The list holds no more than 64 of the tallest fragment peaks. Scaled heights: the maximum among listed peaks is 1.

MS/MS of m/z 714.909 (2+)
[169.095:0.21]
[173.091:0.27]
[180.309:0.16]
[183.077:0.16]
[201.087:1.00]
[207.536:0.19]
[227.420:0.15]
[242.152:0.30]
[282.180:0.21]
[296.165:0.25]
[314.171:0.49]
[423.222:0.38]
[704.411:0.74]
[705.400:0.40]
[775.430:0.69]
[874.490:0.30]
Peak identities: 423.222 (y3+) | 704.411 (y6+) | 775.430 (y7+) | 874.490 (y8+) | 201.087 (b2+) | 314.171 (b3+) | 183.077 (b2-H2O+) | 296.165 (b3-H2O+) | 173.091 (a2+) | 169.095 (int. AP) | 282.180 (int. PAI)
Sequence: EAILQVAPAIFEK
P(correct): 0.99
Mods: none | Matched intensity: 80% | Backbone bonds with an ion: 6 of 12 | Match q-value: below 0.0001 | Protein: 3-dehydroquinate dehydratase (aroD, Q04JX0) | Protein's organism: Streptococcus pneumoniae | Measured neutral mass: 1427.803 Da | Order not shown by the fragments: E1-A2, L4-Q5, P8-I10, F11-K13

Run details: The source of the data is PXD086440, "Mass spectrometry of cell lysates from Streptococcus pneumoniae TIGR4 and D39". Organisms in this study: Streptococcus pneumoniae TIGR4 and Streptococcus pneumoniae D39. The sample: strain: D39; genotype: wild type; material: cell lysate; extract: size-exclusion fractions 4-5, >10 kDa, SDS-PAGE band. The proteins had been digested by trypsin. Data acquired on Q Exactive HF.